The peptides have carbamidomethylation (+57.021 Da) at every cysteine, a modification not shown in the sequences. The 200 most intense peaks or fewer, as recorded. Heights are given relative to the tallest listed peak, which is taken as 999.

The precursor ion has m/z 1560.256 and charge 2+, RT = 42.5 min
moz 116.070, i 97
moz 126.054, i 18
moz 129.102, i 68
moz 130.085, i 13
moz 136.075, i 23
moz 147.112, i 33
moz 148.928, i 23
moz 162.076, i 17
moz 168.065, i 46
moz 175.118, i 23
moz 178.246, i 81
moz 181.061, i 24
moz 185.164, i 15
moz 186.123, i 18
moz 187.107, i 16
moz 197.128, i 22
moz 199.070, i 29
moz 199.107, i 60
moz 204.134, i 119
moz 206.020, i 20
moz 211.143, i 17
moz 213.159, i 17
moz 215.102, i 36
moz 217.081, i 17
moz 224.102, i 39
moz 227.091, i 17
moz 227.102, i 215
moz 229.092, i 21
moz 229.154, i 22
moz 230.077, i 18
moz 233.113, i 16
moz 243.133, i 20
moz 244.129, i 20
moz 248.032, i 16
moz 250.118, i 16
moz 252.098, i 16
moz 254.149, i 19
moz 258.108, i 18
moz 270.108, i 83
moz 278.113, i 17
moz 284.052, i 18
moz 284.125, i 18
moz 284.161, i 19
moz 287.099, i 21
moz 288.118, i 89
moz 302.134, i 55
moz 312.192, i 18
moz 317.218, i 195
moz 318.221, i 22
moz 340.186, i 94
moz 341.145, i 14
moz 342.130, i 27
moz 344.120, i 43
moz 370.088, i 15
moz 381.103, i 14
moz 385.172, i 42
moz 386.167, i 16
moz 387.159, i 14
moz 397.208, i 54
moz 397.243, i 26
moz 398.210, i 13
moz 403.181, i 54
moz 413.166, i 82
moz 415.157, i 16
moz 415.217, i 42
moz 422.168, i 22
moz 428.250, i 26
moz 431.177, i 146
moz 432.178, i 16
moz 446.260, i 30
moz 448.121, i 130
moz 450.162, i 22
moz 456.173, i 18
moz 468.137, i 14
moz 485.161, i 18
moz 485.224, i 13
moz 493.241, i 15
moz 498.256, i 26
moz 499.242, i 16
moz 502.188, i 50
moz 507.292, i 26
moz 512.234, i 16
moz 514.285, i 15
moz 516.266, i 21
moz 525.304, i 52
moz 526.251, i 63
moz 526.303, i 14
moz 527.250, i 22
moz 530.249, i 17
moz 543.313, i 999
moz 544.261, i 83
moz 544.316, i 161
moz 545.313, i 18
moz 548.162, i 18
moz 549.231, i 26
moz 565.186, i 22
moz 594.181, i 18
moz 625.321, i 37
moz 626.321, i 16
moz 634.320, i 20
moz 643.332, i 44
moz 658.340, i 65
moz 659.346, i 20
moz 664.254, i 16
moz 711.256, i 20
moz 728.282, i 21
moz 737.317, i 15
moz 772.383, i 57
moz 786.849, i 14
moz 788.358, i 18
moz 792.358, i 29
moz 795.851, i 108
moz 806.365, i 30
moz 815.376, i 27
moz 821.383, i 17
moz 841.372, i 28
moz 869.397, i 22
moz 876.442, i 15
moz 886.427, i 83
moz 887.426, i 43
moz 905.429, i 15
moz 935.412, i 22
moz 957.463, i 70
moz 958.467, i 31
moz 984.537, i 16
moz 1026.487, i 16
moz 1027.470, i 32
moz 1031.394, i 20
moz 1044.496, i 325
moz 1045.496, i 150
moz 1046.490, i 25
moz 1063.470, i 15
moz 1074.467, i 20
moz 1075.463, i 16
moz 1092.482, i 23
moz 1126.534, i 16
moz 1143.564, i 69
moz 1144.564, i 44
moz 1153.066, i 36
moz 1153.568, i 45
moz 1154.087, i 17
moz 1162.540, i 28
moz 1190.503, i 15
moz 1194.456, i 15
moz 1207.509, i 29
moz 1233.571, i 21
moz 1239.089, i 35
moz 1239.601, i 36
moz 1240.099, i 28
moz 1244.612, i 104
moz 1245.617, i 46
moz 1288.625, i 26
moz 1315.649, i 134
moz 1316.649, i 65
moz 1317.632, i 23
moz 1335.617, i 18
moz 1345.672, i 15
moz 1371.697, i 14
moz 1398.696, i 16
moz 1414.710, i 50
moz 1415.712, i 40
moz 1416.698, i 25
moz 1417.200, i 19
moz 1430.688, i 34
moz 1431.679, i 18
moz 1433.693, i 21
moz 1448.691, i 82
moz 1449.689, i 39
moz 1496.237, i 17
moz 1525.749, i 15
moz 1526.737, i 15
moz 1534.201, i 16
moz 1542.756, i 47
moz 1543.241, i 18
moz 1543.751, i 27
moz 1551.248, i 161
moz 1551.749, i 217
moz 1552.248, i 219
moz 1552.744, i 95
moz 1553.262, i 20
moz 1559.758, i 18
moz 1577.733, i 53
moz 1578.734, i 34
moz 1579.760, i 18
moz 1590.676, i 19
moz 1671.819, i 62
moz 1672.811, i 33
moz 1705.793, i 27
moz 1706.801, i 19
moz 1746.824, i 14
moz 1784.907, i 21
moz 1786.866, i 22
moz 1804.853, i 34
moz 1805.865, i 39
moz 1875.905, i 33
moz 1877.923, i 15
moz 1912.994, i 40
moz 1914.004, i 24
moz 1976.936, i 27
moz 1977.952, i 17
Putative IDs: {"ESAE[Methyl]IVGDNYDKIEQVATVSANNDPEIGK": "high"}
PTMs: methylation on E4
Formula: C132H211N35O52
Calculated monoisotopic mass: 3118.4942 Da
Matched intensity: 76%
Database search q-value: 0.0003
Peak labels: 543.31 y5, 1044.50 y10, 1552.25 p-18^2+ 2nd isotope, 1551.75 p-18^2+ isotope, 227.10 int(PE), 317.22 y3, 544.32 y5 isotope, 1551.25 p-18^2+, 1045.50 y10 isotope, 431.18 b4, 1315.65 y13, 204.13 y2, 1244.61 y12, 1552.74 p-18^2+ 3rd isotope, 340.19 int(PEI), 288.12 b3, 270.11 b3-18, 886.43 y8, 544.26 b5, 413.17 b4-18, 1448.69 b13, 957.46 y9, 1143.56 y11, 129.10 y1-18, 1316.65 y13 isotope, 658.34 y6, 526.25 b5-18, 1671.82 y16, 199.11 int(PE-28), 772.38 y7, 302.13 int(SAE[Methyl]), 403.18 a4, 397.21 int(PEIG), 1577.73 b14, 525.30 y5-18, 1414.71 y14, 1245.62 y12 isotope, 1153.57 y21^2+ isotope, 1144.56 y11 isotope, 643.33 b6, 887.43 y8 isotope, 344.12 int(NND), 415.22 int(SAE[Methyl]I), 1415.71 y14 isotope, 1912.99 y18, 1805.87 b16 isotope, 1449.69 b13 isotope, 625.32 b6-18, 1153.07 y21^2+, 215.10 int(AE[Methyl]), 1239.60 y23^2+ isotope, 1239.09 y23^2+, 1578.73 b14 isotope, 1430.69 b13-18, 1804.85 b16, 147.11 y1, 1672.81 y16 isotope, 1875.91 b17, 1027.47 y10-17, 958.47 y9 isotope, 446.26 y4, 1207.51 b11, 199.07 b2-18, 1240.10 y23^2+ 2nd isotope, 342.13 int(DPE), 815.38 b8, 1705.79 b15, 1976.94 b18, 1288.63 y24^2+, 428.25 y4-18, 1914.00 y18 isotope, 136.08 imm Y, 1092.48 b10, 869.40 y8-17, 318.22 y3 isotope, 450.16 int(GDNY), 527.25 b5-18 isotope, 287.10 int(GDN), 229.09 int(NN), 1784.91 y17, 516.27 a5, 243.13 int(IE), 659.35 y6 isotope, 244.13 int(DK), 1074.47 b10-18, 1706.80 b15 isotope, 284.13 int(SAE[Methyl]-18), 1335.62 b12, 456.17 int(NDPE), 258.11 int(EQ), 186.12 y2-18, 230.08 int(DN), 278.11 int(NY), 1977.95 b18 isotope, 213.16 int(IV), 217.08 b2, 626.32 b6-18 isotope, 1026.49 y10-18, 1126.53 y11-17, 415.16 int(ANND), 250.12 int(NY-28), 432.18 b4 isotope, 386.17 int(VGDN), 187.11 y2-17, 1075.46 b10-18 isotope, 1525.75 y15-17, 185.16 int(IV-28), 387.16 int(SANN), 526.30 y5-18 isotope, 130.09 y1-17, 398.21 int(PEIG) isotope

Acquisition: organism=Prevotella intermedia ATCC 25611 = DSM 20706. Sample conditions: strain: ATCC 25611. Protein cleavage by trypsin. Analysis was carried out on Orbitrap Fusion Lumos.